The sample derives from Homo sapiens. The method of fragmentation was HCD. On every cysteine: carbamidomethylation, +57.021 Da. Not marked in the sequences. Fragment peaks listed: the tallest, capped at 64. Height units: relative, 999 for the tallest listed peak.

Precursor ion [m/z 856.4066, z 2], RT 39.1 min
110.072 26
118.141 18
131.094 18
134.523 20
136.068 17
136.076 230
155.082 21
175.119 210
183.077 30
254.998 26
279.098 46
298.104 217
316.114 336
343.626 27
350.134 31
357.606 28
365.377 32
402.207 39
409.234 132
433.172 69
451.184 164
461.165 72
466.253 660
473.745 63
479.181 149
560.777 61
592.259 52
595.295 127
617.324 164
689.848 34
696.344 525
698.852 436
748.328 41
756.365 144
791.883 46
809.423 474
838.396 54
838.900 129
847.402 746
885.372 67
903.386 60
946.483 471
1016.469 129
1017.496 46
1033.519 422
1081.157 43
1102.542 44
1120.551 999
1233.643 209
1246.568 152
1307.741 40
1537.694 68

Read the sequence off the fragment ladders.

Precursor neutral mass is 1710.799 Da (m/z 856.4066, charge state 2+).

y series, read from the C-terminus, starting from water plus a proton (19.018):
y1 175.119: +156.101 = R
y3 409.234: +234.115 = a gap that fits A + Y, or F + S, or H + P (order open)
y4 466.253: +57.019 = G
y5 595.295: +129.042 = E
y6 696.344: +101.049 = T
y7 809.423: +113.079 = L/I
y8 946.483: +137.060 = H
y9 1033.519: +87.036 = S
y10 1120.551: +87.032 = S
y11 1233.643: +113.092 = L/I
Last y ion to whole peptide (MH+): 478.16 = a gap, not read here

The b series is read from the N-terminus and starts from a proton (1.007):
b(n) 316.114: +315.107 = a gap that fits E + W (order open)
b(n) 479.181: +163.067 = Y
b(n) 592.259: +113.078 = L/I
b(n) 903.386: +311.127 = a gap, not read here
b(n) 1016.469: +113.083 = L/I
b(n) 1246.568: +230.099 = a gap that fits E + T, or M + V (order open)
b(n) 1537.694: +291.126 = a gap that fits Q + Y (order open)
Delta mass, final b ion to full peptide (MH+ minus water): 156.10 = R

From these steps alone: <315.107>YLSSHLTEG<234.115>R. Each L may be isoleucine.

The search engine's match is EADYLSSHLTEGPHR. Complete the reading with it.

EAD weighs 315.107, for the gap of 315.107.
PH weighs 234.112, for the gap of 234.115.
Total: 1710.796 Da calculated, 1710.799 Da from the precursor.

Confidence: 99%
Fragment annotation: 175.119 [y(1)], 409.234 [y(3)], 466.253 [y(4)], 595.295 [y(5)], 696.344 [y(6)], 809.423 [y(7)], 946.483 [y(8)], 473.745 [y(8)^2], 1033.519 [y(9)], 1120.551 [y(10)], 560.777 [y(10)^2], 1233.643 [y(11)], 617.324 [y(11)^2], 698.852 [y(12)^2], 756.365 [y(13)^2], 791.883 [y(14)^2], 316.114 [b(3)], 479.181 [b(4)], 592.259 [b(5)], 903.386 [b(8)], 1016.469 [b(9)], 1246.568 [b(11)], 1537.694 [b(14)], 1102.542 [y(10)-18], 689.848 [y(12)-18^2], 183.077 [b(2)-18], 298.104 [b(3)-18], 461.165 [b(4)-18], 885.372 [b(8)-18], 451.184 [a(4)], 847.402 [p-18^2], 155.082 [internal GP], 279.098 [internal DY], 350.134 [internal ADY], 110.072 [imm(H)], 136.076 [imm(Y)]